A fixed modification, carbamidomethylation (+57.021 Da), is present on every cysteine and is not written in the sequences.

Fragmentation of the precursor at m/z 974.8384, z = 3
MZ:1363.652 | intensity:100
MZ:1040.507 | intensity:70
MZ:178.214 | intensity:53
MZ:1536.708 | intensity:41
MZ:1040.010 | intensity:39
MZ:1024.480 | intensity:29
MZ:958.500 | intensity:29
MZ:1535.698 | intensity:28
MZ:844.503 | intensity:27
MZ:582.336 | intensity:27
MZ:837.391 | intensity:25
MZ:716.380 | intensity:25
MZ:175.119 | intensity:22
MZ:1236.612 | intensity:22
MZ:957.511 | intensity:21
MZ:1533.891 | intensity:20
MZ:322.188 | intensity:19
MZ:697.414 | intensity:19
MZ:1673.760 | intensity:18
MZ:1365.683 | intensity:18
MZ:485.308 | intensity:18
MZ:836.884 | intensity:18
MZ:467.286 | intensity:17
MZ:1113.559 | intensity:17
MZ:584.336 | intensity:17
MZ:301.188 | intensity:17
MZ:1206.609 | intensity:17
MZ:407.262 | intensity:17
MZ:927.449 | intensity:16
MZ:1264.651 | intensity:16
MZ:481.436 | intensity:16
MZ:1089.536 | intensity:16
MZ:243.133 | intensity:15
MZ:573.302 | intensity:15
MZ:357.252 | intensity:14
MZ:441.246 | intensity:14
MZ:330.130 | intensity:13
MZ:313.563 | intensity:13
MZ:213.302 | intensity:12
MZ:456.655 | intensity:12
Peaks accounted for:
175.119  y1
322.188  y2
407.262  internal PPVL
584.336  b6
697.414  b7
836.884  y14++
837.391  y14++ M+1
844.503  b8
1024.480  y8
1040.010  y18++
1040.507  y18++ M+1
1113.559  y19++
1363.652  y11
1365.683  b25-H2O++
1535.698  y13
1536.708  y13 M+1
Best candidate: KGDLVAIFPPVLHGDPEIFEAPEEFR (0.90)
Error: -1.0 ppm
Matched intensity: 53%
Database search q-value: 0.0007
Protein match: Cytochrome P450 7B1 (CYP7B1, O75881)
Position in protein: 389-414
Taxon: Homo sapiens
Precursor neutral mass: 2921.493 Da
Order not shown by the fragments: K1-A6, P9-L12, G14-D15, P16-I18, F19-E24

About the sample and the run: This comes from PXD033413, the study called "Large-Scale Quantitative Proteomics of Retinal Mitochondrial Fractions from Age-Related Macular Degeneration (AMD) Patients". In terms of species, the sample is from Homo sapiens. Sample conditions: material: retinal pigment epithelium, organelle-enriched fraction; clinical group: early AMD (Minnesota Grading System stage 2). Proteins were subjected to digestion with trypsin. Instrument used: Orbitrap Fusion Lumos.